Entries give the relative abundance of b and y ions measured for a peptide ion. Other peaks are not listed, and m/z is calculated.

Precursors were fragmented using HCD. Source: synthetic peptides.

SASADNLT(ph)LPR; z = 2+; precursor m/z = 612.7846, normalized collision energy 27
272.172; 100 (y2)
908.424; 82 (y7)
159.076; 65 (b2)
1066.493; 60 (y9)
793.397; 39 (y6)
246.108; 35 (b3)
979.461; 33 (y8)
533.750; 29 (y9^2)
566.270; 28 (y4)
385.256; 24 (y3)
175.119; 20 (y1)
679.354; 12 (y5)
659.299; 10 (b7)
432.173; 9 (b5)

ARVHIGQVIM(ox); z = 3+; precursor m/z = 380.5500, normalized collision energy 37
464.273; 100 (b4)
166.053; 54 (y1)
634.378; 42 (b6)
381.722; 36 (b7^2)
762.437; 28 (b7)
317.693; 26 (b6^2)
232.640; 13 (b4^2)
228.146; 10 (b2)
577.357; 10 (b5)
289.182; 9 (b5^2)
327.214; 6 (b3)
279.137; 3 (y2)
431.256; 2 (b8^2)
861.505; 2 (b8)

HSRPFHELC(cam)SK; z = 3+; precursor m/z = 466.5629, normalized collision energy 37
446.215; 100 (b7^2)
381.693; 58 (b6^2)
502.757; 26 (b8^2)
625.320; 25 (b5)
147.113; 24 (y1)
234.145; 23 (y2)
394.175; 20 (y3)
630.811; 18 (y10^2)
636.302; 14 (y5)
507.260; 13 (y4)
762.379; 11 (b6)
225.098; 10 (b2)
381.199; 9 (b3)
891.422; 9 (b7)
313.164; 8 (b5^2)
387.184; 7 (y6^2)
582.772; 6 (b9^2)
773.361; 6 (y6)
191.103; 4 (b3^2)
509.245; 2 (y8^2)
587.295; 2 (y9^2)
1017.482; 2 (y8)
239.630; 1 (b4^2)

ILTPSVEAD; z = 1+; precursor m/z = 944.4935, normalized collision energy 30
617.278; 100 (y6)
718.325; 26 (y7)
328.223; 16 (b3)
227.175; 14 (b2)
433.193; 7 (y4)
334.124; 6 (y3)
611.376; 6 (b6)
512.308; 5 (b5)
205.082; 3 (y2)
740.419; 3 (b7)

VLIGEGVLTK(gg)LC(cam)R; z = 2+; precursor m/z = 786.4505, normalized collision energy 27
680.374; 100 (y11^2)
1246.657; 99 (y10)
904.503; 93 (y6)
1060.593; 77 (y8)
213.160; 75 (b2)
791.419; 56 (y5)
623.832; 40 (y10^2)
1359.741; 34 (y11)
690.372; 29 (y4)
1003.572; 23 (y7)
1189.636; 22 (y9)
668.398; 20 (b7)
448.234; 18 (y3)
736.916; 17 (y12^2)
335.150; 15 (y2)
175.119; 14 (y1)
569.329; 12 (b6)
512.308; 10 (b5)
326.244; 9 (b3)
781.482; 9 (b8)
383.265; 7 (b4)
530.800; 6 (y8^2)
595.322; 5 (y9^2)
1124.667; 5 (b10)
1237.751; 4 (b11)

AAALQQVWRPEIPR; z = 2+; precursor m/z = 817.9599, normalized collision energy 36
214.119; 100 (b3)
611.351; 95 (y5)
1250.664; 73 (b11)
272.172; 64 (y2)
385.256; 64 (y3)
175.119; 55 (y1)
143.081; 36 (b2)
327.203; 32 (b4)
1024.569; 27 (b9)
455.261; 18 (b5)
583.320; 18 (b6)
1363.748; 18 (b12)
682.388; 14 (b7)
746.923; 14 (y12^2)
590.833; 9 (y9^2)
711.404; 9 (y11^2)
782.441; 9 (y13^2)
953.532; 9 (y7)
1121.621; 9 (b10)
654.862; 5 (y10^2)

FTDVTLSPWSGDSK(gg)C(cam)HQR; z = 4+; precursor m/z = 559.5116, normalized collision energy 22
491.221; 100 (y11^3)
736.328; 62 (y11^2)
594.762; 47 (y9^2)
520.232; 21 (y12^3)
687.802; 21 (y10^2)
551.246; 18 (y8^2)
779.844; 15 (y12^2)
677.350; 8 (b6)
249.123; 6 (b2)
564.266; 6 (b5)
764.383; 6 (b7)
886.910; 6 (y14^2)
364.150; 3 (b3)
463.219; 3 (b4)
465.222; 3 (y6^2)
836.386; 3 (y13^2)
396.844; 2 (y9^3)
522.736; 2 (y7^2)
591.609; 2 (y14^3)
861.435; 2 (b8)
662.974; 1 (y16^3)

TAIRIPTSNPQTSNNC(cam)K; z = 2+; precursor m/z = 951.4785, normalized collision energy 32
954.537; 100 (b9)
948.420; 41 (y8)
442.277; 39 (b4)
307.143; 34 (y2)
555.361; 31 (b5)
1179.648; 30 (b11)
723.309; 29 (y6)
622.261; 26 (y5)
1280.696; 23 (b12)
1347.596; 22 (y12)
421.186; 19 (y3)
535.229; 17 (y4)
1481.771; 15 (b14)
865.436; 13 (y15^2)
1367.728; 12 (b13)
1595.814; 12 (b15)
840.494; 11 (b8)
753.462; 10 (b7)
147.113; 8 (y1)
808.894; 7 (y14^2)
878.426; 6 (b16^2)
1062.463; 6 (y9)
1460.680; 6 (y13)
640.852; 5 (b12^2)
1051.589; 5 (b10)
173.092; 4 (b2)
477.772; 4 (b9^2)
1149.495; 4 (y10)
1616.781; 4 (y14)